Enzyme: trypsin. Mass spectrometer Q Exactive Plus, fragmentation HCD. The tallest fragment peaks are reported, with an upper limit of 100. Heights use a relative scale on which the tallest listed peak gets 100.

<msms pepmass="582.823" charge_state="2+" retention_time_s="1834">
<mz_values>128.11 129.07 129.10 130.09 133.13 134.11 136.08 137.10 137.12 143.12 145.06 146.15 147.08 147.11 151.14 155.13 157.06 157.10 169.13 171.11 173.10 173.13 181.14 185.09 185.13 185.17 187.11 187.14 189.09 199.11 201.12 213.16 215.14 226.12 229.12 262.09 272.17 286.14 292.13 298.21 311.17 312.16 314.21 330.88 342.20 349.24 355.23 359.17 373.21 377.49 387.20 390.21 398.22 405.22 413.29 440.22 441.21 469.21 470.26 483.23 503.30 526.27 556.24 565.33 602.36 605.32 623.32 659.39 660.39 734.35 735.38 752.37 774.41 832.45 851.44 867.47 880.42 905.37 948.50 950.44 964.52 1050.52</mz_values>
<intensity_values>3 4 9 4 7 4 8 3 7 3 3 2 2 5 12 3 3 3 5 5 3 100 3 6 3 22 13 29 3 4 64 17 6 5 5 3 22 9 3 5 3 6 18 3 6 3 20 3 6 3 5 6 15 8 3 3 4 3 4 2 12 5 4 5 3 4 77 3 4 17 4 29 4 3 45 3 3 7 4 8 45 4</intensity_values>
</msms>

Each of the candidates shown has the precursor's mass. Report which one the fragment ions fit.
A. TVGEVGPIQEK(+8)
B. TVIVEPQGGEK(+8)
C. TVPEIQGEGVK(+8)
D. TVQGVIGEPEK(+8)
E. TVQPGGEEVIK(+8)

Selected: B, TVIVEPQGGEK(+8). Totals of matched b and y ions: 3 for A, 10 for B, 4 for C, 3 for D and 3 for E.

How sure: 99%
Peak assignments: 173.13 (a2), 623.32 (y6), 201.12 (b2), 851.44 (y8), 964.52 (y9), 752.37 (y7), 185.17 (VI-CO internal), 314.21 (b3), 213.16 (VI internal), 734.35 (y7-H2O), 398.22 (y4), 137.12 (y1-H2O), 342.20 (IVE internal), 312.16 (y6++), 226.12 (PQ internal), 526.27 (y5), 229.12 (VE internal), 605.32 (y6-H2O), 155.13 (y1), 469.21 (PQGGE internal)